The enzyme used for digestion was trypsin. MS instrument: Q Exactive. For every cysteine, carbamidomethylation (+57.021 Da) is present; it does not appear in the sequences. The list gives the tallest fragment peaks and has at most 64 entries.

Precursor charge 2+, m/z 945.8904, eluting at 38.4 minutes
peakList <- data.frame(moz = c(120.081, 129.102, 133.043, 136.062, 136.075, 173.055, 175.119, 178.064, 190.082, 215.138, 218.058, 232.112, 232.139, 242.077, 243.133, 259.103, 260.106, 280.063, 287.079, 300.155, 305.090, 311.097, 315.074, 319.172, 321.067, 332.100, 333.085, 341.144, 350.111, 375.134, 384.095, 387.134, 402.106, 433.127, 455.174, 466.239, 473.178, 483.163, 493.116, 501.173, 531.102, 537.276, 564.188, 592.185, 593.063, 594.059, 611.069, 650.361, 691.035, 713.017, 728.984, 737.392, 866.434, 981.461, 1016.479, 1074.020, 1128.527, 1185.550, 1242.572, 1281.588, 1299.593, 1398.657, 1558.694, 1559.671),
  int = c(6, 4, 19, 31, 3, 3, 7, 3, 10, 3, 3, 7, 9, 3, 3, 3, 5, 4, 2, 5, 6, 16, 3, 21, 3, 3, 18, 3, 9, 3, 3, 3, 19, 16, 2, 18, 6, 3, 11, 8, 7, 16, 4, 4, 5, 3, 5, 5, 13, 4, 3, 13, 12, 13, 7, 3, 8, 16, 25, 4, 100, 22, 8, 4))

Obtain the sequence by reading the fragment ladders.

For the precursor at m/z 945.8904 in charge state 2+, the neutral mass is 1889.766 Da.

Take water plus a proton (19.018) as the start and read the y series from the C-terminus:
y1 175.119: +156.101 = R
y2 232.139: +57.020 = G
y3 319.172: +87.033 = S
y4 466.239: +147.067 = F
y5 537.276: +71.037 = A
y6 650.361: +113.085 = L/I
y7 737.392: +87.031 = S
y8 866.434: +129.042 = E
y9 981.461: +115.027 = D
y10 1128.527: +147.066 = F
y11 1185.550: +57.023 = G
y12 1242.572: +57.022 = G
y13 1299.593: +57.021 = G
y14 1398.657: +99.064 = V
y15 1558.694: +160.037 = C(+57.02)
How far from the last y ion to MH+? 332.08 = a gap that this step does not resolve

From a start of one proton (1.007), the b ions read from the N-terminal end:
b2 173.055: +172.048 = a gap, perhaps D + G
b3 333.085: +160.030 = C(+57.02)
b4 493.116: +160.031 = C(+57.02)
b5 592.185: +99.069 = V

Partial sequence: [172.048]CCVGGGFDESLAFSGR. L stands for leucine or isoleucine, which have the same mass.

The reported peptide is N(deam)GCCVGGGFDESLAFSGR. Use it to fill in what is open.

The gap of 172.048 is N(deam)G, calculated 172.048.
The whole peptide comes to 1889.767 Da, against 1889.766 measured.

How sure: confident, 98%
Peak identities: 1299.593 [y13], 1242.572 [y12], 1398.657 [y14], 319.172 [y3], 133.043 [imm. C(cam)], 333.085 [b3], 466.239 [y4], 537.276 [y5], 1185.550 [y11], 981.461 [y9], 737.392 [y7], 866.434 [y8], 493.116 [b4], 232.139 [y2], 1128.527 [y10], 1558.694 [y15], 232.112 [int(CV-CO)], 175.119 [y1], 305.090 [a3], 120.081 [imm. F], 260.106 [int(CV)], 650.361 [y6], 592.185 [b5], 1281.588 [y13-H2O], 564.188 [a5], 315.074 [b3-H2O], 173.055 [b2], 218.058 [int(GC)], 321.067 [int(CC)]